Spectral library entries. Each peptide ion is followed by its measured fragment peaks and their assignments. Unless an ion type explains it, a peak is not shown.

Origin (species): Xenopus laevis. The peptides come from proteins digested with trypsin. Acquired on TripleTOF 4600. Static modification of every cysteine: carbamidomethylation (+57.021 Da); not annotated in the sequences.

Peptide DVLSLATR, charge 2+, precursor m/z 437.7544
215.102 ... 32 [b2]
259.140 ... 2 [y2-NH3]
276.164 ... 2 [y2]
300.190 ... 2 [a3]
310.176 ... 2 [b3-H2O]
328.190 ... 8 [b3]
330.181 ... 3 [y3-NH3]
347.205 ... 17 [y3]
397.208 ... 5 [b4-H2O]
415.219 ... 4 [b4]
428.747 ... 1 [parent-H2O^2]
460.289 ... 27 [y4]
510.293 ... 2 [b5-H2O]
530.294 ... 1 [y5-NH3]
547.322 ... 100 [y5]
642.396 ... 8 [y6-H2O]
660.404 ... 9 [y6]
874.497 ... 4 [parent]
Confidence: very high